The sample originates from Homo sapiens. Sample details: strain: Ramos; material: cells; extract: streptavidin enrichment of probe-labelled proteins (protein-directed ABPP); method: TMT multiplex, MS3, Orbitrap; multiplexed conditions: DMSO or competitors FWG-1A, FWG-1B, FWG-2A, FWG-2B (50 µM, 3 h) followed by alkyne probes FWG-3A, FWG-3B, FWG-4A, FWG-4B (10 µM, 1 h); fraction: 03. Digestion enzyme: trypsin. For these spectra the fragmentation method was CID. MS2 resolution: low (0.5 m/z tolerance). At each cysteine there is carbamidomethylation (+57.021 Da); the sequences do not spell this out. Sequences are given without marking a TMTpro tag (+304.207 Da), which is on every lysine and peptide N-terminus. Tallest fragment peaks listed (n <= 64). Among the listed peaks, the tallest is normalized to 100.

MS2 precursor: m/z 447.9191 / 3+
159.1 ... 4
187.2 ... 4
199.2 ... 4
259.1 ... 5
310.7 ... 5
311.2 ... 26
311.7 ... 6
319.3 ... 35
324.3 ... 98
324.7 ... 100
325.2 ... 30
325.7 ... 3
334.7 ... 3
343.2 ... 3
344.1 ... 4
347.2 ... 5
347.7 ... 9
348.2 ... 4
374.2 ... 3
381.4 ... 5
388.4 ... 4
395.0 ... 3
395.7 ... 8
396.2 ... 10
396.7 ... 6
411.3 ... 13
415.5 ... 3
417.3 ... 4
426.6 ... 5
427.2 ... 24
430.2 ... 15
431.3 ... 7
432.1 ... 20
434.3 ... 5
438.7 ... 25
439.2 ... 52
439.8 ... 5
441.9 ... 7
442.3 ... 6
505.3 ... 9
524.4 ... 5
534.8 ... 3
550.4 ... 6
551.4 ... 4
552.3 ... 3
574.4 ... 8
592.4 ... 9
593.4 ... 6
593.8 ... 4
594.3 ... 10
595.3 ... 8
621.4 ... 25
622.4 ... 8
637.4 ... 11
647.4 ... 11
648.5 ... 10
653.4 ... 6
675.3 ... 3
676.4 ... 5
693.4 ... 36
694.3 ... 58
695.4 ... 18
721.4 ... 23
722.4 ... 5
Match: EASEPIHVR
ID confidence: 90%
Formula: C52[13C]7H97N15[15N]2O18 | Calculated monoisotopic mass: 1340.7373 Da | Precursor error: -1.4 ppm | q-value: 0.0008 | Taxon: Homo sapiens | Neutral mass: 1340.735 Da | Order not fixed by the main ion series: H7-R9
Ions assigned:
mz,ion
411.3,y3
524.4,y4
621.4,y5
311.2,y5++
434.3,b1
505.3,b2
592.4,b3
721.4,b4
574.4,b3-H2O
622.4,y5 M+1
722.4,b4 M+1